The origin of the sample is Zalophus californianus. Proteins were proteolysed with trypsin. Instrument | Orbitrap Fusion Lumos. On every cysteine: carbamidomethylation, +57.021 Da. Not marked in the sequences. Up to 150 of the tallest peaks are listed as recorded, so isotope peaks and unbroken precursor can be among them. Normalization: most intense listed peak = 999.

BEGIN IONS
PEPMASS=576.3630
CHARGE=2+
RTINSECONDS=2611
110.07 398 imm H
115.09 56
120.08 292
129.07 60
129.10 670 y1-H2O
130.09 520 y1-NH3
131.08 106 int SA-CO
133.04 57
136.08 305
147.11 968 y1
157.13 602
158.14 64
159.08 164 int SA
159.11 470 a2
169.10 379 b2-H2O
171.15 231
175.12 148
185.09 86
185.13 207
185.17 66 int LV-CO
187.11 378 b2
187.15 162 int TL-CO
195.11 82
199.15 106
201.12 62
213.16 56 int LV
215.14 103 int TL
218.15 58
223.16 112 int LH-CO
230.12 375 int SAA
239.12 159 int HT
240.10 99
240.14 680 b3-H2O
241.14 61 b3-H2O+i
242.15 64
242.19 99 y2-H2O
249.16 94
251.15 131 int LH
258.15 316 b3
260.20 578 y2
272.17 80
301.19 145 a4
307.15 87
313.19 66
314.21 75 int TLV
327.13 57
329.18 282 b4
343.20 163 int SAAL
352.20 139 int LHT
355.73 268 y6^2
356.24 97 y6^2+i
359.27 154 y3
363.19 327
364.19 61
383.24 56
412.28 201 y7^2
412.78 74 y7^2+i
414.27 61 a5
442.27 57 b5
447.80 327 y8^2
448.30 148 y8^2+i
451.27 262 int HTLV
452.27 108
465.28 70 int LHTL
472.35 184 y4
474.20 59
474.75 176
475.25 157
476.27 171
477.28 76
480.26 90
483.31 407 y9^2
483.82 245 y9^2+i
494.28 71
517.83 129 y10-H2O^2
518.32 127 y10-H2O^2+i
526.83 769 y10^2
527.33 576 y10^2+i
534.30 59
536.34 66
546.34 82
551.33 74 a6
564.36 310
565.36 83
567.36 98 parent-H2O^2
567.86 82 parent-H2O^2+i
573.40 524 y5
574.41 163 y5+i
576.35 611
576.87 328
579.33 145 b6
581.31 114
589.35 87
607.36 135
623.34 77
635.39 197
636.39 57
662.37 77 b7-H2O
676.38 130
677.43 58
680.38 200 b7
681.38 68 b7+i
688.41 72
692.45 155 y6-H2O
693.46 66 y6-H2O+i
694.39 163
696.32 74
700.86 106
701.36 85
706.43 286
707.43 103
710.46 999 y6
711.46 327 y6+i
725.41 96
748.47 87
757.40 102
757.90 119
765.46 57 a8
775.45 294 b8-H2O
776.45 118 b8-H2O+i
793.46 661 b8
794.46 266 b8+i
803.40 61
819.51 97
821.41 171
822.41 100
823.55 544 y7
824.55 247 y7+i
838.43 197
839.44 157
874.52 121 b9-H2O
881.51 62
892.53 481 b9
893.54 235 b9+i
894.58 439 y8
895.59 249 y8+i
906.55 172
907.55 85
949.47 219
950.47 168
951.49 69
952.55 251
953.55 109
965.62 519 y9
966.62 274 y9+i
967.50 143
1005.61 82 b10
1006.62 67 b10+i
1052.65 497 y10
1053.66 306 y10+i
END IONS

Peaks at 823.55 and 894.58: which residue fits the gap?
A residue mass of 71.04, that of alanine (A), matches the observed gap of 71.03.

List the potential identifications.
VSAALHTLVLK
Reliability: almost certain
Other possibilities: n/a
Probably co-isolated: ALQQSFLSEK (2+), giving 185.13 [b2]; 313.19 [b3]; 363.19 [y3]; 476.27 [y4]; 623.34 [y5]; 838.43 [y7]